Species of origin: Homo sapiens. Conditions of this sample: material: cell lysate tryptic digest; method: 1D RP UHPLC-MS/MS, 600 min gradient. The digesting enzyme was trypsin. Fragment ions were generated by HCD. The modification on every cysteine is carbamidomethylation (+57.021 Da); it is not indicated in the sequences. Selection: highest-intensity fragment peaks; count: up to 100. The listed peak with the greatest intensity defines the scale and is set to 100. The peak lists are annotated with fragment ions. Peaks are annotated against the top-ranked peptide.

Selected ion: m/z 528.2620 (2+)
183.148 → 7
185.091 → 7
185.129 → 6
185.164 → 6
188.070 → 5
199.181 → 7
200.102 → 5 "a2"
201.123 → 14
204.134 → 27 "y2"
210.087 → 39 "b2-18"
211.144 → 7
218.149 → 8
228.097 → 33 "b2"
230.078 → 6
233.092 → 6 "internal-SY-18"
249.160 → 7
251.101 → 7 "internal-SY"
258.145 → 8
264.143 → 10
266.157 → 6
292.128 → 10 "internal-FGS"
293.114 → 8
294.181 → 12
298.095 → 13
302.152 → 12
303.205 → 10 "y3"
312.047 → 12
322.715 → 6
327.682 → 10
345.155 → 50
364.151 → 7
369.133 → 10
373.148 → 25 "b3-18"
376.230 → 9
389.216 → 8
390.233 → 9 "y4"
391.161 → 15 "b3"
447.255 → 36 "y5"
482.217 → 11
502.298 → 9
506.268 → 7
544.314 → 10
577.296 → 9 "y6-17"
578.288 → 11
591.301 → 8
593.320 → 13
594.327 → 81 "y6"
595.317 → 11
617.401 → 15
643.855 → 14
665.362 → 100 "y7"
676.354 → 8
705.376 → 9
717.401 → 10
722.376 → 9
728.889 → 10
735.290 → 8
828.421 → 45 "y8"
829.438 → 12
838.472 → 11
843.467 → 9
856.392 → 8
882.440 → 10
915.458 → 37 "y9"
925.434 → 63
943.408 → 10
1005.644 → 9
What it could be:
- [Carbamyl]-PSYAFGSVGK 0.99
Formula: C48H70N12O15 | Theoretical neutral mass: 1054.5084 Da | Error: +1.0 ppm | Matched intensity: 47% | Taxon: Homo sapiens | Measured neutral mass: 1054.509 Da